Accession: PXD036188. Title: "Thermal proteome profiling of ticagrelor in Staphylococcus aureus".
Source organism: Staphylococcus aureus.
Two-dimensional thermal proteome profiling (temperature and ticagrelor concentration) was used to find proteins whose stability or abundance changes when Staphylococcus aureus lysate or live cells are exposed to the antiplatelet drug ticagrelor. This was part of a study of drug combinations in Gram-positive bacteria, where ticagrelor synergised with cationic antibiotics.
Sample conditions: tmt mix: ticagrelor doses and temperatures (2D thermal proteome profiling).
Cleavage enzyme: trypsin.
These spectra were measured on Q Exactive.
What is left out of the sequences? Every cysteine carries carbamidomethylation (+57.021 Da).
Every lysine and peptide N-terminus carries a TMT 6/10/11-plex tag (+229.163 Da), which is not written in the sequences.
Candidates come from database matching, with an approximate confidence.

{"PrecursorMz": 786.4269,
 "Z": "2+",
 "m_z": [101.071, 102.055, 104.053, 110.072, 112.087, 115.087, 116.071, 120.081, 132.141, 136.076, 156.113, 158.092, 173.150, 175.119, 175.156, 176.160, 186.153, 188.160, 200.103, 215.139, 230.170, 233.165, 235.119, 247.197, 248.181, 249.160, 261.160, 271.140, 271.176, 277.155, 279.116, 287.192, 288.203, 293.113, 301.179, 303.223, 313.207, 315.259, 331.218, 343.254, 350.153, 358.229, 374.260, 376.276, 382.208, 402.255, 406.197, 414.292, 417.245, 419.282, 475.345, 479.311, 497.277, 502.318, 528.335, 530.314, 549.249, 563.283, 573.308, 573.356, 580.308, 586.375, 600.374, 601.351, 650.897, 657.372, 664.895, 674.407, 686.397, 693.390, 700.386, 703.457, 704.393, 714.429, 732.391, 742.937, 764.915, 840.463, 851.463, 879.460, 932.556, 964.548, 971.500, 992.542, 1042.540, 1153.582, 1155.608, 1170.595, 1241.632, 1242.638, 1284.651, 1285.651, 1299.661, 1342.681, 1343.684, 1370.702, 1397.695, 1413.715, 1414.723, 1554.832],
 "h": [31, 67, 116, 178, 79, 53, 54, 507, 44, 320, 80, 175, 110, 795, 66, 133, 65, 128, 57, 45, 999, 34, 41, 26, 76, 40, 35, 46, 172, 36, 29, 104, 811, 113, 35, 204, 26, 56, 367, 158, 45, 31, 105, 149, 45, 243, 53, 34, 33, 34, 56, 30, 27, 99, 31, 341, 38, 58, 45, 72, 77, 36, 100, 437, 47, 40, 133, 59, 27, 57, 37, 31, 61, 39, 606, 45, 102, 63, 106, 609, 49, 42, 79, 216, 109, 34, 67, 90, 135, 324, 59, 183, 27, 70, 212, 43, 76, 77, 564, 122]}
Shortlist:
1) TAQAMFIYEIR	tentative
2) TAQAMFIYELR	tentative
These differ only by I and L, which have the same mass.
Precursor neutral mass: 1570.839 Da
Fragment assignments (top candidate):
m/z 175.12: y1
m/z 288.20: y2
m/z 417.25: y3
m/z 580.31: y4
m/z 693.39: y5
m/z 840.46: y6
m/z 971.50: y7
m/z 1042.54: y8
m/z 1170.60: y9
m/z 1241.63: y10
m/z 331.22: b1
m/z 402.26: b2
m/z 530.31: b3
m/z 601.35: b4
m/z 732.39: b5
m/z 879.46: b6
m/z 992.54: b7
m/z 1155.61: b8
m/z 1284.65: b9
m/z 158.09: y1-NH3
m/z 271.18: y2-NH3
m/z 563.28: y4-NH3
m/z 1153.58: y9-NH3
m/z 303.22: a1
m/z 374.26: a2
m/z 502.32: a3
m/z 573.36: a4
m/z 704.39: a5
m/z 851.46: a6
m/z 964.55: a7
m/z 200.10: int. AQ
m/z 233.17: int. FI-CO
m/z 249.16: int. IY-CO
m/z 261.16: int. FI
m/z 271.14: int. AQA
m/z 277.16: int. IY
m/z 279.12: int. MF
m/z 293.11: int. YE
m/z 350.15: int. AMF
m/z 406.20: int. IYE
m/z 101.07: imm. Q
m/z 102.06: imm. E
m/z 104.05: imm. M
m/z 112.09: imm. R-NH3
m/z 120.08: imm. F
m/z 136.08: imm. Y
m/z 230.17: whole tag